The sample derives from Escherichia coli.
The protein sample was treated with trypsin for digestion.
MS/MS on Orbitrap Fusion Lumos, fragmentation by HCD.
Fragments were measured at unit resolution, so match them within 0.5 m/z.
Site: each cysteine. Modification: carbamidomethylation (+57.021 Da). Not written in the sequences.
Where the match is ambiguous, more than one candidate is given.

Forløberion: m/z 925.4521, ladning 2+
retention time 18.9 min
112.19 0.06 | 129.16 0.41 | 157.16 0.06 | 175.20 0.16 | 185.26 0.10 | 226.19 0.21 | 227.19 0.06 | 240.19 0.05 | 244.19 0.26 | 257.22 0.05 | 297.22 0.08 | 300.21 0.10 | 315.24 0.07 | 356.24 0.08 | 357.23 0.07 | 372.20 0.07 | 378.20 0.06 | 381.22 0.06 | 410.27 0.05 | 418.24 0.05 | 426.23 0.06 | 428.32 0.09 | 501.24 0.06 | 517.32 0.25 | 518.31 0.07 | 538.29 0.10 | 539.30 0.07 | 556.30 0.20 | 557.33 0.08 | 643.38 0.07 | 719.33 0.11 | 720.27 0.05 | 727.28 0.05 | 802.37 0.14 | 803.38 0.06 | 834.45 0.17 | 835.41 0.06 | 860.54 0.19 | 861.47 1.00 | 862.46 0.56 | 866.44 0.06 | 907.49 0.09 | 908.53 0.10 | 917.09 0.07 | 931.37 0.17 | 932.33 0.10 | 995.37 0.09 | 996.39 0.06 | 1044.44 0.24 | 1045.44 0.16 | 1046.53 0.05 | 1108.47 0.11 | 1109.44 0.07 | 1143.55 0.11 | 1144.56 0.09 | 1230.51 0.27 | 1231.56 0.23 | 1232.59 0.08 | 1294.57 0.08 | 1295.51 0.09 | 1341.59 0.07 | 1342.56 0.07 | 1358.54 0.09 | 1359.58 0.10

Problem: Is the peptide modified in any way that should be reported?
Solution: Yes, as follows: oxidation on M10.

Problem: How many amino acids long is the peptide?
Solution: 16 residues.

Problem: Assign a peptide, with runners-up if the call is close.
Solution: LADKQSVLEM(ox)SDVNER
Reliability: firm

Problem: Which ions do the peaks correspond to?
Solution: 517.32 -> y4, 556.30 -> b5, 175.20 -> y1, 719.33 -> y6, 1108.47 -> y9, 538.29 -> b5-H2O, 185.26 -> b2, 300.21 -> b3, 428.32 -> b4, 995.37 -> y8, 1294.57 -> y11, 557.33 -> b5 13C, 518.31 -> y4 13C, 1109.44 -> y9 13C, 643.38 -> b6, 866.44 -> y7, 996.39 -> y8 13C, 418.24 -> y3, 720.27 -> y6 13C, 410.27 -> b4-H2O

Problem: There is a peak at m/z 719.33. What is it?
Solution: You are looking at y6 at m/z 719.33, which corresponds to the last 6 residues (SDVNER), charge 1+.